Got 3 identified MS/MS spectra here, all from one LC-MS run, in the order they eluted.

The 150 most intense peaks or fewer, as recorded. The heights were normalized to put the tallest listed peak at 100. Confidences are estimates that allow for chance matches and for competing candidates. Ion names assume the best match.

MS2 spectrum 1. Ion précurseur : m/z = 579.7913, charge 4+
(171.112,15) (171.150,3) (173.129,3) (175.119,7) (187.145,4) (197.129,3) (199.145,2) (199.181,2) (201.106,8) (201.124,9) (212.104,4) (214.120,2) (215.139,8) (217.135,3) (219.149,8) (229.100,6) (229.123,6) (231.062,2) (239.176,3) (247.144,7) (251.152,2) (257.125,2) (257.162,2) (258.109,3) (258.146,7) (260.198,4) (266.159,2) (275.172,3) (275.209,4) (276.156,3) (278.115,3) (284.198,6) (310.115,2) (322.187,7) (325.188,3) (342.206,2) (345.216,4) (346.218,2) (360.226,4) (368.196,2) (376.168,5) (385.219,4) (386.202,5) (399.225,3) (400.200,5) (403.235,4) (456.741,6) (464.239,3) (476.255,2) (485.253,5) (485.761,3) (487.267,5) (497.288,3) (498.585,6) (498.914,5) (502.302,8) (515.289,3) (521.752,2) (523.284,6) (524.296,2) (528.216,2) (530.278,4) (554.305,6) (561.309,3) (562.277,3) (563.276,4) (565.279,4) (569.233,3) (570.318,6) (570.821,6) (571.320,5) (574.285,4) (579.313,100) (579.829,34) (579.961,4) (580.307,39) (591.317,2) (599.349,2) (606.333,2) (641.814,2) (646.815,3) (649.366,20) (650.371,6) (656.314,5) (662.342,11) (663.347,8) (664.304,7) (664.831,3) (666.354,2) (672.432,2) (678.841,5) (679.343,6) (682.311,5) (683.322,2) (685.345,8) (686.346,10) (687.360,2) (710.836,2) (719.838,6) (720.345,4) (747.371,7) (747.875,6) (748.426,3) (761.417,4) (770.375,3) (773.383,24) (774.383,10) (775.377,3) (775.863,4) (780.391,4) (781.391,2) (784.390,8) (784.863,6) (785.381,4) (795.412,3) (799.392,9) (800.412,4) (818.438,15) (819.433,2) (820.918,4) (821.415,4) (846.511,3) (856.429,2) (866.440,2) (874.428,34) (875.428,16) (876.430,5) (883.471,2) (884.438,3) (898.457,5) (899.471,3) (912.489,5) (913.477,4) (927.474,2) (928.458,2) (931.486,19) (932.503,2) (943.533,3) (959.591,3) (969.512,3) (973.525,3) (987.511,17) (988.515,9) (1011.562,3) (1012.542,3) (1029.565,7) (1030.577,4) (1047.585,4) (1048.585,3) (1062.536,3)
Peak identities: 275.172 y2 +QK | 403.235 y3 +Q | 502.302 y4 +V | 649.366 y5 +F | 325.188 y5++ | 748.426 y6 +V | 310.115 b3 +GDH | 569.233 b6 +SAT | 682.311 b7 +L | 795.412 b8 +L | 866.440 b9 +A | 574.285 b12++ +GHS | 719.838 b14++ +YQ | 257.162 y2-H2O | 258.146 y2-NH3 | 385.219 y3-H2O | 386.202 y3-NH3 | 987.511 y8-H2O | 664.304 b7-H2O | 521.752 b11-H2O++ | 565.279 b12-H2O++ | 646.815 b13-H2O++ | 710.836 b14-H2O++ | 775.863 b15-NH3++ | 650.371 y5 M+1 | 720.345 b14++ M+1 | 988.515 y8-H2O M+1
Interpretation: GDHSATLLAGHSYQEVFVQQK via the M+1 peak
Match probability: 99%

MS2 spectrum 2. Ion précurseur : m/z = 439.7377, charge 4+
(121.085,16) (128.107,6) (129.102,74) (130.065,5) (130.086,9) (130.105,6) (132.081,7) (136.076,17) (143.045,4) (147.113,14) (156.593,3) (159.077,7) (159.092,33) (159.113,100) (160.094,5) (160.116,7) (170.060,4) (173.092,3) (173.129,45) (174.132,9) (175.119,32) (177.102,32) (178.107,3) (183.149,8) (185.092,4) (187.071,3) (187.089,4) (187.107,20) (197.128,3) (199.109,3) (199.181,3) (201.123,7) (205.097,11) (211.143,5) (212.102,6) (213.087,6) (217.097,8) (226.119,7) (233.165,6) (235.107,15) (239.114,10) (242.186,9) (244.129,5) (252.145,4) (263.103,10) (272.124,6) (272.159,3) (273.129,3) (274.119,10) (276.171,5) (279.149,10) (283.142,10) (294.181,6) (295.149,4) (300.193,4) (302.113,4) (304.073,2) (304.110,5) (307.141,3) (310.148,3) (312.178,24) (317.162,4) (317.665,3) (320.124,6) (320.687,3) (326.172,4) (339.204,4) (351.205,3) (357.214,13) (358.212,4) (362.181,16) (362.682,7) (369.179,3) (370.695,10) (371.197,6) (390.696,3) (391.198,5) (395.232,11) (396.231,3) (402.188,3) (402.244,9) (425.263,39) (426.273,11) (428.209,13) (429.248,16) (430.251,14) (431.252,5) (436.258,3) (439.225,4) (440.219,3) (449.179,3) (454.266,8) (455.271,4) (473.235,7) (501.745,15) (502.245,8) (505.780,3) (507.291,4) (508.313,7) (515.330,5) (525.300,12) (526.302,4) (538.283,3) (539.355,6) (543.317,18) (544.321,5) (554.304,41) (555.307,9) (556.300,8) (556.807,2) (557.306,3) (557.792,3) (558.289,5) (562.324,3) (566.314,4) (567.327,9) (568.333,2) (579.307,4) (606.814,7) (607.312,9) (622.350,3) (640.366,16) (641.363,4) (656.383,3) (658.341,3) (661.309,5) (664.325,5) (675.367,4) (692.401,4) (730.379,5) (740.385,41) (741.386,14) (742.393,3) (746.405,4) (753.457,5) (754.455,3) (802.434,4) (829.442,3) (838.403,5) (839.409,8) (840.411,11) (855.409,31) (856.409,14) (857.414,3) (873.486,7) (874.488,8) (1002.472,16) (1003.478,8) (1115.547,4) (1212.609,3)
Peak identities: 175.119 y1 +R | 312.178 y2 +H | 156.593 y2++ | 425.263 y3 +I | 554.304 y4 +E | 740.385 y5 +W | 370.695 y5++ | 855.409 y6 +D | 428.209 y6++ | 1002.472 y7 +F | 501.745 y7++ | 558.289 y8++ +L | 1212.609 y9 +P | 606.814 y9++ | 664.325 y10++ +D | 187.107 b2 +SV | 300.193 b3 +L | 543.317 b5 +KD | 272.159 b5++ | 640.366 b6 +P | 320.687 b6++ | 753.457 b7 +L | 295.149 y2-NH3 | 362.181 y5-NH3++ | 525.300 b5-H2O | 622.350 b6-H2O | 159.113 a2 | 183.149 int PL-CO | 185.092 int DP-CO | 211.143 int PL | 213.087 int DP | 235.107 int FD-CO | 242.186 int LK | 244.129 int KD | 263.103 int FD | 274.119 int DW-CO | 302.113 int DW | 326.172 int DPL | 357.214 int LKD | 358.212 int PLF | 449.179 int FDW | 454.266 int LKDP | 473.235 int DPLF | 159.092 imm(W) | 160.094 imm(W) M+1 | 160.116 a2 M+1 | 362.682 y5-NH3++ M+1 | 371.197 y5++ M+1 | 455.271 int LKDP M+1 | 502.245 y7++ M+1 | 526.302 b5-H2O M+1 | 544.321 b5 M+1 | 555.307 y4 M+1 | 607.312 y9++ M+1 | 741.386 y5 M+1 | 742.393 y5 M+2 | 754.455 b7 M+1 | 856.409 y6 M+1 | 857.414 y6 M+2 | 1003.478 y7 M+1
Interpretation: SVLKDPLFDWEIHR via the M+1 peak
Match probability: 99%

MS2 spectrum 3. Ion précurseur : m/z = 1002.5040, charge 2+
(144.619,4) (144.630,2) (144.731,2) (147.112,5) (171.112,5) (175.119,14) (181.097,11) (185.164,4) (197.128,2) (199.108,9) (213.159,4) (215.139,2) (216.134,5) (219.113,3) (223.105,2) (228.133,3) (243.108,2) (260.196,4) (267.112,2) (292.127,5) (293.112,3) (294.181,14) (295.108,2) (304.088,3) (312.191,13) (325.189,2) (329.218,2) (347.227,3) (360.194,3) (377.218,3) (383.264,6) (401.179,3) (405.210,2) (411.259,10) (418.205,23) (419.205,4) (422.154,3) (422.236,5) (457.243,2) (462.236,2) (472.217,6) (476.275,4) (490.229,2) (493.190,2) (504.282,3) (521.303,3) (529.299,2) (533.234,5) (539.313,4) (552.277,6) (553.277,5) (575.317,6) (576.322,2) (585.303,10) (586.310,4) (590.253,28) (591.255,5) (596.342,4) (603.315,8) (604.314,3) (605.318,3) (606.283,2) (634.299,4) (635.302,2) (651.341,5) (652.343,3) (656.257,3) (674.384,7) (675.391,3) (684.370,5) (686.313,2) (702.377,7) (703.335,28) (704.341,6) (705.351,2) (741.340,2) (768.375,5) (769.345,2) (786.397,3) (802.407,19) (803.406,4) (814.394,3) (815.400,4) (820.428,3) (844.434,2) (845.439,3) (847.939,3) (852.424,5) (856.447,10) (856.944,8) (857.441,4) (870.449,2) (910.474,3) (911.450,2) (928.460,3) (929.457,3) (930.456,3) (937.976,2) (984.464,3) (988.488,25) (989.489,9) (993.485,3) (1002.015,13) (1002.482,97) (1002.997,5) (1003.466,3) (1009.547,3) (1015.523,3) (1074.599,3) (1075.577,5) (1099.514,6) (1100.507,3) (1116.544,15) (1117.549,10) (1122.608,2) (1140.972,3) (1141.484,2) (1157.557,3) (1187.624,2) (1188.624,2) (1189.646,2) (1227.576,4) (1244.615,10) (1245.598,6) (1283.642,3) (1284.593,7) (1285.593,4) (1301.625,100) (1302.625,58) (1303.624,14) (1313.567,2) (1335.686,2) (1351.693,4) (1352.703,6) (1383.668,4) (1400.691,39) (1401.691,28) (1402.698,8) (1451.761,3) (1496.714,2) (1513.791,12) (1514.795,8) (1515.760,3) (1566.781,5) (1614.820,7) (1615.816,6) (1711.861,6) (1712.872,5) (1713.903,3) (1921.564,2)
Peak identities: 175.119 y1 +R | 418.205 y3 +QD | 533.234 y4 +D | 590.253 y5 +G | 703.335 y6 +L | 802.407 y7 +V | 988.488 y8 +W | 1116.544 y9 +Q | 1244.615 y10 +Q | 1301.625 y11 +G | 1400.691 y12 +V | 1513.791 y13 +L | 1614.820 y14 +T | 1711.861 y15 +P | 856.447 y15++ | 937.976 y16++ +Y | 292.127 b3 +AGY | 490.229 b5 +PT | 603.315 b6 +L | 702.377 b7 +V | 1015.523 b10 +GQQ | 401.179 y3-NH3 | 686.313 y6-NH3 | 1099.514 y9-NH3 | 1227.576 y10-NH3 | 1284.593 y11-NH3 | 1383.668 y12-NH3 | 847.939 y15-NH3++ | 929.457 y16-NH3++ | 472.217 b5-H2O | 585.303 b6-H2O | 684.370 b7-H2O | 1283.642 b12-NH3 | 462.236 a5 | 575.317 a6 | 674.384 a7 | 993.485 prec-NH3++ | 171.112 int LG | 181.097 int PT-H2O | 185.164 int LV-CO | 197.128 int TL-H2O | 199.108 int PT | 213.159 int LV | 215.139 int TL | 294.181 int PTL-H2O | 312.191 int PTL | 411.259 int PTLV | 596.342 int PTLVGQ | 419.205 y3 M+1 | 576.322 a6 M+1 | 586.310 b6-H2O M+1 | 591.255 y5 M+1 | 604.314 b6 M+1 | 675.391 a7 M+1 | 704.341 y6 M+1 | 803.406 y7 M+1 | 856.944 y15++ M+1 | 857.441 y15++ M+2 | 989.489 y8 M+1 | 1117.549 y9 M+1 | 1285.593 y11-NH3 M+1 | 1302.625 y11 M+1 | 1303.624 y11 M+2 | 1401.691 y12 M+1 | 1402.698 y12 M+2 | 1514.795 y13 M+1 | 1615.816 y14 M+1 | 1712.872 y15 M+1
Interpretation: AGYPTLVGQQWVLGDQDR via the M+1 peak
Match probability: 99%

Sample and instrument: Taxonomy: Maribacter sp. MAR_2009_72. Recorded for this sample: strain: MAR_2009_72 (DSM 29384); material: cells; medium: HaHa_100V with 0.3 g/L casamino acids; treatment: galactose; dose: 2 g/L; time: harvest at OD600 0.25. The proteins underwent trypsin digestion. Instrument = Q Exactive HF; fragmentation = HCD.